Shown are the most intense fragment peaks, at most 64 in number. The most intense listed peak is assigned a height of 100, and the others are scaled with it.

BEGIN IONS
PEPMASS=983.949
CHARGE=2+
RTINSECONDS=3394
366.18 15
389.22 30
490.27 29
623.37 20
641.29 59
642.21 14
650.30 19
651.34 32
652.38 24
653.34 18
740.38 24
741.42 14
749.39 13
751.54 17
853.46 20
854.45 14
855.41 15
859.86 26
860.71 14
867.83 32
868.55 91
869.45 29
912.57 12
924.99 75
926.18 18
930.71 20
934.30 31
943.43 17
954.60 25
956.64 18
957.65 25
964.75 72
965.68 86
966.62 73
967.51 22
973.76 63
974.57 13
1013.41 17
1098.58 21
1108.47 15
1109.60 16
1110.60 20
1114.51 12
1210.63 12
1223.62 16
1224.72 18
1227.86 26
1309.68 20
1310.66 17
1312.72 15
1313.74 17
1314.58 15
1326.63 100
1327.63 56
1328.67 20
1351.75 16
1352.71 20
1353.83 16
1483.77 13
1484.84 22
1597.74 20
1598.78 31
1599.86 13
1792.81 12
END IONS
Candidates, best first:
1. DLHNM(ox)QNGSTLVC(triox)TLTR - 0.90
Formula: C77H131N25O31S2
Theoretical neutral mass: 1965.8884 Da
Bonds covered: 9 of 16
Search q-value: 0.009
Species: Homo sapiens
Neutral mass: 1965.883 Da
Order not shown by the fragments: D1-H3, N4-N7, G8-S9, L15-T16
What each peak is: 366.18 [b3] | 389.22 [y3] | 490.27 [y4] | 623.37 [y5-H2O] | 641.29 [y5] | 642.21 [y5+i] | 740.38 [y6] | 741.42 [y6+i] | 853.46 [y7] | 854.45 [y7+i] | 954.60 [y8] | 1013.41 [b9] | 1098.58 [y10] | 1114.51 [b10] | 1210.63 [b11-NH3] | 1309.68 [b12-NH3] | 1310.66 [b12-NH3+i] | 1326.63 [b12] | 1327.63 [b12+i] | 1792.81 [b16]

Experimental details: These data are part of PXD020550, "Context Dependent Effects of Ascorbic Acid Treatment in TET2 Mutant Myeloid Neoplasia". Taxonomy: Homo sapiens. Proteins were digested with trypsin. How were the spectra acquired? On LTQ Orbitrap Elite, using CID. MS2 resolution: low (0.5 m/z tolerance).